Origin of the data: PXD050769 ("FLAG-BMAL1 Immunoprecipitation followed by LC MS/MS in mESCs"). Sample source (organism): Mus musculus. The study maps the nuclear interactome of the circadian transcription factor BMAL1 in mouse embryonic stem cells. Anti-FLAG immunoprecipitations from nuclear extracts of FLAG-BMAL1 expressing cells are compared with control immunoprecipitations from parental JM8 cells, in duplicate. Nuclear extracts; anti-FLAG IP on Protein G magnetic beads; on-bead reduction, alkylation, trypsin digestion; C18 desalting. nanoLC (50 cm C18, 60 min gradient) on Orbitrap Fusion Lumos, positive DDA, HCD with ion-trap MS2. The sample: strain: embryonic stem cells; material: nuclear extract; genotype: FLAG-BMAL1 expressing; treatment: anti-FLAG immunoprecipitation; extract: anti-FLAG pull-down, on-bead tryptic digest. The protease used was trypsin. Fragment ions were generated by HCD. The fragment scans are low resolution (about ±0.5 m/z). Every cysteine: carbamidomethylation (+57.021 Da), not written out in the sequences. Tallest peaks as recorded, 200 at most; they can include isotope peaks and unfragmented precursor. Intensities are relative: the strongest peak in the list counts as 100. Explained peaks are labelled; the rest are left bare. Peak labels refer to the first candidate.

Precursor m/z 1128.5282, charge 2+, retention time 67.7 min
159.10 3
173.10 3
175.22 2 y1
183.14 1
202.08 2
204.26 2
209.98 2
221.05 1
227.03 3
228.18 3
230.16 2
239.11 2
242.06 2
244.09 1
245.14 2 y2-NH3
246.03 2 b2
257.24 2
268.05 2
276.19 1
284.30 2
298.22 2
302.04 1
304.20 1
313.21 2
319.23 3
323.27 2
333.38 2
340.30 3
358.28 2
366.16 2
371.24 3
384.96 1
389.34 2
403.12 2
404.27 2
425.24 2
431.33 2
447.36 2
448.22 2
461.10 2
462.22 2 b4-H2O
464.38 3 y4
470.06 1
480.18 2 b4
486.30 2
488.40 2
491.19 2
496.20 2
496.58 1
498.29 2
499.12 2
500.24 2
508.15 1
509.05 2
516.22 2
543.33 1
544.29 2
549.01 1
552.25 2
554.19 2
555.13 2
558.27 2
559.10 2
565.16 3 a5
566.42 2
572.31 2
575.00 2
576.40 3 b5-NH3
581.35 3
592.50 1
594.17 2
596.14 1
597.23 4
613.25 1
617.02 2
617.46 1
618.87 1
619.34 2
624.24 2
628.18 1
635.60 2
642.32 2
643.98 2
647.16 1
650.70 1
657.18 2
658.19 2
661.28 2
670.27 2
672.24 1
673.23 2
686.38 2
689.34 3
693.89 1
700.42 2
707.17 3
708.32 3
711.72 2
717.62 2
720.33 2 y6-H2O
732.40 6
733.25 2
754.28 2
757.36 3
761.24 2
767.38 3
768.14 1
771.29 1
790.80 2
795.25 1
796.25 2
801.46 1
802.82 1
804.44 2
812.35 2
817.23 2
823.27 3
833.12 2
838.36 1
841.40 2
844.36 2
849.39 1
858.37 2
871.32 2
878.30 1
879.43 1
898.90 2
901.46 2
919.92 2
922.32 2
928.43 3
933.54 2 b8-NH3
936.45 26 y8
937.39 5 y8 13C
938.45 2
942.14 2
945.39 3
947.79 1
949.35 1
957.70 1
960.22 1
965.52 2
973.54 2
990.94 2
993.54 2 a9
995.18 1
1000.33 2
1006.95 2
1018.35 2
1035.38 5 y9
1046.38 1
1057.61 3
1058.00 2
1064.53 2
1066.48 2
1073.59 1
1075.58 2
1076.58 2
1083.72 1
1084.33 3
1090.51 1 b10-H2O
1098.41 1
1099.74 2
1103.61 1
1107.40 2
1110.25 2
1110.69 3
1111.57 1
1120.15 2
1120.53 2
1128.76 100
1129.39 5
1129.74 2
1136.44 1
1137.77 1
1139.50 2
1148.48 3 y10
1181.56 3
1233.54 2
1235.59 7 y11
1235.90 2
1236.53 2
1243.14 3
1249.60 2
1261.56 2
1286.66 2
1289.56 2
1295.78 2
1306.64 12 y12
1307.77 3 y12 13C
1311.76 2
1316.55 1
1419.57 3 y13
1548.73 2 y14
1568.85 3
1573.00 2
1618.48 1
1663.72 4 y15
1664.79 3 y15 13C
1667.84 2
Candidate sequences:
1) MNSFIDELASLVPTCNAMSR	near certain
Elemental formula: C94H154N26O32S3 | Theoretical neutral mass: 2255.0385 Da | Cleavages seen: 12 of 19 | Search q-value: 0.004 | Residues the ladder does not order: M1-N2, S3-F4, P13-N16, A17-S19